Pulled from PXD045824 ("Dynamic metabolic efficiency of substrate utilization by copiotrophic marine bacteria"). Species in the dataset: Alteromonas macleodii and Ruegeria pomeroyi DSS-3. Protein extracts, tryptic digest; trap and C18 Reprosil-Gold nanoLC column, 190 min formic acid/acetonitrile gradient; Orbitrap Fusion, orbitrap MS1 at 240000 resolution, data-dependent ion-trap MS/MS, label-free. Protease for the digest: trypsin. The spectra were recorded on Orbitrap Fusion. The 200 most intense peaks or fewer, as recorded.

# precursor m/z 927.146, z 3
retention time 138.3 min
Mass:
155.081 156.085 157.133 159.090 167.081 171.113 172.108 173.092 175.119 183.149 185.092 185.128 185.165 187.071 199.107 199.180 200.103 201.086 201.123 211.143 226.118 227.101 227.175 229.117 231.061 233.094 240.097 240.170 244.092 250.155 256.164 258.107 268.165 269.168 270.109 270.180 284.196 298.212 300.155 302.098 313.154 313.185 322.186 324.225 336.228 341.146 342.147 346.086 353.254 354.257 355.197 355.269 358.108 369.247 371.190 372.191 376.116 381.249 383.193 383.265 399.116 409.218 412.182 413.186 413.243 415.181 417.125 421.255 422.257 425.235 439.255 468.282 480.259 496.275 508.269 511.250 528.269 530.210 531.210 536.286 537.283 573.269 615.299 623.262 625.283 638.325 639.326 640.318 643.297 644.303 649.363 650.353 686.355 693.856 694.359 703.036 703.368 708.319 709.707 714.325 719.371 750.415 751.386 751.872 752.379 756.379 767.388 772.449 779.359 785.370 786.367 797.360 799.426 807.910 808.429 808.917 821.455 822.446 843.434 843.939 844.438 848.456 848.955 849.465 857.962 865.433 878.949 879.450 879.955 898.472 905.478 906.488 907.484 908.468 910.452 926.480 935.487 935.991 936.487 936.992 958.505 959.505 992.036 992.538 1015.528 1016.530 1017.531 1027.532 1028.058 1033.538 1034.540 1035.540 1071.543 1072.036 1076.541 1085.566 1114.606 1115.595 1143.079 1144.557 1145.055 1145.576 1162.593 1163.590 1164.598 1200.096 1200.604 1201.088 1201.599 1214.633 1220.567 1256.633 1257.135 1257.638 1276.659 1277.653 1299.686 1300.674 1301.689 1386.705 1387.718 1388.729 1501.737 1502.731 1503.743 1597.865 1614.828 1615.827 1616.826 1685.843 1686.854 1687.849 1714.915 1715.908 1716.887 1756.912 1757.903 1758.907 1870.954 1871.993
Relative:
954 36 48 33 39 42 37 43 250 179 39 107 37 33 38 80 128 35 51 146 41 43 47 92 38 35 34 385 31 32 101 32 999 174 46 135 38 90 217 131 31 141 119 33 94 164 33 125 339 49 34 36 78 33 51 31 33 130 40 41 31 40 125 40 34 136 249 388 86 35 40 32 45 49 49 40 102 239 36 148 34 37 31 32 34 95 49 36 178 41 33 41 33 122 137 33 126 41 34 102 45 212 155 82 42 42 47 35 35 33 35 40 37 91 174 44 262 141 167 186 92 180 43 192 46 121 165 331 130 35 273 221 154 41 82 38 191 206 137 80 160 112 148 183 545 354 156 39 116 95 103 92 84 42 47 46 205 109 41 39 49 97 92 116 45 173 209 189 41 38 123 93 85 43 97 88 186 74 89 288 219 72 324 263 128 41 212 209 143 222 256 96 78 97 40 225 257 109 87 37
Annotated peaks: {"155.081": "b2", "156.085": "b2 M+1", "157.133": "int AL-CO", "173.092": "int AT", "175.119": "y1", "183.149": "int PL-CO", "185.128": "int AL", "187.071": "int DA", "199.180": "int LI-CO", "201.123": "int ID-CO", "211.143": "int PL", "227.175": "int LI", "229.117": "int ID", "231.061": "int DD", "240.170": "a3", "250.155": "b3-H2O", "256.164": "int LAA", "268.165": "b3", "269.168": "b3 M+1", "298.212": "int ALL", "300.155": "int DAL", "302.098": "int DDA", "322.186": "y2", "346.086": "int DDD", "353.254": "a4", "354.257": "a4 M+1", "369.247": "int ALLA", "371.190": "int AALD", "381.249": "b4", "415.181": "int DDAL", "417.125": "int DDDA", "421.255": "y3", "422.257": "y3 M+1", "439.255": "int PLID", "468.282": "a5", "496.275": "b5", "508.269": "y9^2+", "536.286": "y4", "649.363": "y5", "650.353": "y12^2+", "693.856": "y13^2+", "694.359": "y13^2+ M+1", "708.319": "b7-H2O", "750.415": "y6", "779.359": "b8-H2O", "797.360": "b8", "807.910": "y15^2+", "821.455": "y7", "843.434": "y16^2+", "843.939": "y16^2+ M+1", "844.438": "y16^2+ M+2", "878.949": "y17^2+", "879.450": "y17^2+ M+1", "879.955": "y17^2+ M+2", "910.452": "b9", "935.487": "y18^2+", "935.991": "y18^2+ M+1", "936.487": "y18^2+ M+2", "936.992": "y18^2+ M+3", "958.505": "y8", "959.505": "y8 M+1", "992.036": "y19^2+", "992.538": "y19^2+ M+1", "1015.528": "y9", "1016.530": "y9 M+1", "1017.531": "y9 M+2", "1076.541": "y21-NH3^2+", "1114.606": "y10", "1200.096": "y23^2+", "1200.604": "y23^2+ M+1", "1256.633": "y24^2+", "1257.135": "y24^2+ M+1", "1257.638": "y24^2+ M+2", "1299.686": "y12", "1386.705": "y13", "1387.718": "y13 M+1", "1388.729": "y13 M+2", "1501.737": "y14", "1502.731": "y14 M+1", "1503.743": "y14 M+2", "1614.828": "y15", "1615.827": "y15 M+1", "1616.826": "y15 M+2", "1685.843": "y16", "1686.854": "y16 M+1", "1687.849": "y16 M+2", "1756.912": "y17", "1757.903": "y17 M+1", "1758.907": "y17 M+2"}
ID: GPLIDDDALLAALDSGQVGHATLDVFR (99%)
PTMs: none
Chemical formula: C122H195N33O41
Calculated monoisotopic mass: 2778.4188 Da
Matched intensity: 65%
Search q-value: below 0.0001
Taxon: Ruegeria pomeroyi
Measured neutral mass: 2778.416 Da